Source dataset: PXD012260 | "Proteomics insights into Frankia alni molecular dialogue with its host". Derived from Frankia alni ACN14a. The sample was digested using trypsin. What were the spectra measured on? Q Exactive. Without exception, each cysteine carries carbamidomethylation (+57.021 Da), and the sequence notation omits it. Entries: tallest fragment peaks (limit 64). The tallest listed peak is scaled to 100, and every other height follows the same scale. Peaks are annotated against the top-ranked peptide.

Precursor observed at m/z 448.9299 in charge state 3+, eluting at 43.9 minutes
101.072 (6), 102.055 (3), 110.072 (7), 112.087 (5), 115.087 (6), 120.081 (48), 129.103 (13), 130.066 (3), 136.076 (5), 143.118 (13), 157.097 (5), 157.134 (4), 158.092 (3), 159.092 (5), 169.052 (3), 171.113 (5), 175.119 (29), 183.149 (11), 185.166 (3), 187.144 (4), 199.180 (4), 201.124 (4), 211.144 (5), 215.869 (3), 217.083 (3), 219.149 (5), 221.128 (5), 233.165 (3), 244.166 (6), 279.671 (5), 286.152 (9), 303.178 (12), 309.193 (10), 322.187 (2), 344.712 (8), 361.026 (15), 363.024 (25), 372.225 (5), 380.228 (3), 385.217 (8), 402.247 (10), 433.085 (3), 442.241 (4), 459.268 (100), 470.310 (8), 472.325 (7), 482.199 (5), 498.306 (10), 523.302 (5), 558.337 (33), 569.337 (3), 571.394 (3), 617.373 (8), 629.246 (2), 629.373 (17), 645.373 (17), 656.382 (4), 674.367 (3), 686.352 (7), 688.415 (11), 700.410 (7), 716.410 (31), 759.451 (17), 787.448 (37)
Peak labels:
| m/z | ion |
|---|---|
| 101.072 | immonium Q |
| 112.087 | immonium R-NH3 |
| 120.081 | immonium F |
| 129.103 | internal VG-CO |
| 143.118 | internal AV-CO |
| 157.097 | internal VG |
| 158.092 | y1-NH3 |
| 171.113 | internal AV |
| 175.119 | y1 |
| 279.671 | y5^2 |
| 286.152 | y2-NH3 |
| 303.178 | y2 |
| 385.217 | b3 |
| 402.247 | y3 |
| 442.241 | y4-NH3 |
| 459.268 | y4 |
| 470.310 | a4 |
| 498.306 | b4 |
| 558.337 | y5 |
| 629.373 | y6 |
| 645.373 | b5 |
| 688.415 | a6 |
| 700.410 | y7 |
| 716.410 | b6 |
| 759.451 | a7 |
| 787.448 | b7 |
Candidate: IRDLFAAVGVQR (high)
Modified residues: none
Molecular formula: C60H101N19O16
Calculated monoisotopic mass: 1343.7674 Da
Organism: Frankia alni
Measured neutral mass: 1343.768 Da